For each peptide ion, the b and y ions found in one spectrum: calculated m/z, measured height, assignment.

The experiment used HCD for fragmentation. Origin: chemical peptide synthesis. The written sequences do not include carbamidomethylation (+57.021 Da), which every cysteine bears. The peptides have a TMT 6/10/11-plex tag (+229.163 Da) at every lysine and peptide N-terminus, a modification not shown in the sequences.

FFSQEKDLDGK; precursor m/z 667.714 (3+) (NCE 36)
376.276	6	y1
377.239	32	b1
433.297	100	y2
524.307	16	b2
548.324	16	y3
567.350	15	y6++
611.339	9	b3
613.353	8	b6++
631.871	6	y7++
661.408	35	y4
670.866	49	b7++
695.901	4	y8++
727.408	5	b8++
739.417	23	y9++
776.435	15	y5
784.922	48	b9++
812.951	24	y10++
868.440	14	b5
1133.693	2	y6
1262.736	1	y7
1340.725	4	b7
1453.809	1	b8
1568.836	2	b9

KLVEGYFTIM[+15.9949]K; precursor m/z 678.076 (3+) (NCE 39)
262.159	3	y2++
294.218	27	b1++
318.701	3	y3++
350.760	49	b2++
376.276	58	y1
400.294	52	b3++
464.815	66	b4++
493.326	96	b5++
523.311	30	y2
574.858	100	b6++
587.428	17	b1
636.395	13	y3
648.392	53	b7++
698.916	43	b8++
737.443	13	y4
755.458	5	b9++
799.581	9	b3
884.511	6	y5
928.623	10	b4
985.645	12	b5
1148.708	9	b6
1295.776	4	b7
1396.824	4	b8

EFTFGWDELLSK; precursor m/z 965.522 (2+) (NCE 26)
359.213	64	b1
376.276	48	y1
463.308	90	y2
506.281	41	b2
576.392	48	y3
607.329	50	b3
689.476	34	y4
754.397	60	b4
811.419	25	b5
818.518	100	y5
933.545	34	y6
997.498	31	b6
1112.525	65	b7
1119.625	13	y7
1176.646	42	y8
1241.568	14	b8
1354.652	16	b9
1424.762	12	y10
1467.736	17	b10
1571.831	11	y11

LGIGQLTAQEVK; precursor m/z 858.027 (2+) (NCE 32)
343.254	66	b1
376.276	100	y1
400.276	56	b2
475.344	60	y2
513.360	65	b3
570.381	26	b4
604.387	31	y3
686.904	2	y11++
698.440	55	b5
732.445	30	y4
803.482	40	y5
811.524	43	b6
904.530	50	y6
912.572	30	b7
983.609	19	b8
1017.614	25	y7
1111.667	18	b9
1145.673	9	y8
1202.694	44	y9
1240.710	32	b10
1315.778	7	y10
1339.778	20	b11
1372.800	35	y11

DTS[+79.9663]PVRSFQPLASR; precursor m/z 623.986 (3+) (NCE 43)
175.119	100	y1
262.151	13	y2
272.166	8	y5++
333.188	20	y3
345.197	49	b1
446.245	11	b2
483.236	3	b6++
531.296	12	y9++
543.325	88	y5
580.830	3	y10++
629.357	53	y11++
671.383	15	y6
818.452	26	y7
905.484	32	y8

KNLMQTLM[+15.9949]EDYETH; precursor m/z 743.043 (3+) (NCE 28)
156.077	100	y1
257.124	48	y2
294.218	3	b1++
351.239	6	b2++
386.167	6	y3
407.781	9	b3++
473.301	15	b4++
537.331	15	b5++
549.230	12	y4
587.428	12	b1
587.855	18	b6++
644.397	24	b7++
664.257	3	y5
701.471	6	b2
717.914	15	b8++
782.436	9	b9++
839.949	27	b10++
921.481	12	b11++
986.002	21	b12++
1036.526	15	b13++

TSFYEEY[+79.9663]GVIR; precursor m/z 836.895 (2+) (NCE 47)
175.119	100	y1
288.203	21	y2
331.218	34	b1
387.271	4	y3
418.250	39	b2
444.293	11	y4
565.318	44	b3
687.323	8	y5
728.382	21	b4
816.365	4	y6
857.424	25	b5
986.467	19	b6
1108.471	2	y8
1229.496	2	b7
1255.539	1	y9
1286.518	2	b8

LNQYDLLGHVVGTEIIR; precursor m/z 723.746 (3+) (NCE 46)
175.119	29	y1
288.203	4	y2
343.254	21	b1
401.287	9	y3
457.297	23	b2
530.330	3	y4
585.356	34	b3
631.377	2	y5
642.351	2	b9++
688.399	14	y6
748.419	8	b4
787.467	31	y7
863.446	100	b5
886.536	18	y8
976.530	19	b6
1023.595	3	y9
1080.616	7	y10
1089.614	8	b7
1146.636	11	b8
1193.700	1	y11

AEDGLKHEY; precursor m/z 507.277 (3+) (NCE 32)
182.081	4	y1
311.124	1	y2
403.224	2	y4++
430.250	3	b2
448.183	10	y3
488.277	11	y6++
536.824	100	b6++
545.277	20	b3
545.790	1	y7++
602.298	13	b4
605.353	22	b7++
669.875	1	b8++
715.382	4	b5
805.441	3	y4
918.525	1	y5

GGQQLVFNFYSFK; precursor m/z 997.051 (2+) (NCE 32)
287.192	8	b1
344.213	8	b2
376.276	67	y1
472.272	33	b3
523.344	42	y2
600.330	75	b4
610.376	58	y3
713.414	92	b5
773.440	42	y4
812.483	100	b6
920.508	33	y5
959.551	42	b7
1034.551	42	y6
1073.594	42	b8
1181.619	75	y7
1220.662	25	b9
1280.688	42	y8
1383.726	25	b10
1393.772	17	y9
1470.758	17	b11
1521.830	8	y10

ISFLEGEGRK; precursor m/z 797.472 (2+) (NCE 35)
343.254	97	b1
376.276	100	y1
388.235	14	y5++
430.286	59	b2
532.377	5	y2
577.355	46	b3
582.832	5	y8++
589.398	62	y3
609.838	14	b9++
626.348	8	y9++
690.439	32	b4
775.462	65	y5
819.481	38	b5
876.503	11	b6
904.505	16	y6
1005.545	16	b7
1017.589	16	y7
1062.567	8	b8
1164.657	14	y8
1218.668	11	b9
1251.689	43	y9

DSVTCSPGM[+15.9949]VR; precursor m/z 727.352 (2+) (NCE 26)
175.119	64	y1
274.187	15	y2
345.197	100	b1
432.229	30	b2
531.298	63	b3
575.297	33	y5
632.345	31	b4
662.329	21	y6
792.376	36	b5
822.360	16	y7
879.408	90	b6
923.407	53	y8
1022.476	17	y9
1033.482	16	b8
1109.508	72	y10
1180.518	17	b9
1279.586	23	b10

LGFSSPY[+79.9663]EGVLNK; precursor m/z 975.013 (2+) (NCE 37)
343.254	80	b1
376.276	100	y1
400.276	72	b2
490.319	80	y2
547.344	71	b3
603.403	71	y3
614.812	7	y8++
634.376	69	b4
702.471	12	y4
721.408	75	b5
759.493	42	y5
888.535	15	y6
1061.491	4	b7
1190.533	6	b8
1228.618	24	y8
1247.555	8	b9
1315.650	8	y9
1346.623	9	b10
1402.682	5	y10
1459.707	5	b11